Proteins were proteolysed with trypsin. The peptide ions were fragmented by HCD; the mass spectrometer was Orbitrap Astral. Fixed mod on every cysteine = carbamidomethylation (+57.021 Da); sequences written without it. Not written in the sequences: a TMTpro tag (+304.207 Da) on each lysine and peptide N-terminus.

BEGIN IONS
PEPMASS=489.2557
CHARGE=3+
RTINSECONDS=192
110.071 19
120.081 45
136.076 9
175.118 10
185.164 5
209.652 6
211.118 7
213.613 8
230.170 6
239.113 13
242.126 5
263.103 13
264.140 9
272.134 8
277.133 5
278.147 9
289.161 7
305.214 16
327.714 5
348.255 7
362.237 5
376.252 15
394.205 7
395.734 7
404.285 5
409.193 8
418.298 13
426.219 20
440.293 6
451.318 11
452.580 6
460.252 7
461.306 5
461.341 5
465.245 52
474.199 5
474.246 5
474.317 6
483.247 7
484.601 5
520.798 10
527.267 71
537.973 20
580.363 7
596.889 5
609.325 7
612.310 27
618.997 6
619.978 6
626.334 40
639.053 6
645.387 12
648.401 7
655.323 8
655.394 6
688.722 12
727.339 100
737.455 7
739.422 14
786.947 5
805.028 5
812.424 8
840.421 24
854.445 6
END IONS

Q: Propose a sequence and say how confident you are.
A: CFDLVTHNR (99%)

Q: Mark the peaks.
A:
175.12 y1
289.16 y2
426.22 y3
213.61 y3 2+
527.27 y4
264.14 y4 2+
626.33 y5
739.42 y6
854.45 y7
465.25 b1
612.31 b2
727.34 b3
840.42 b4
272.13 y2-NH3
409.19 y3-NH3
812.42 a4
483.25 precursor-H2O 3+
211.12 int TH-CO
239.11 int TH
263.10 int FD
110.07 Imm-H
120.08 Imm-F
305.21 tag ion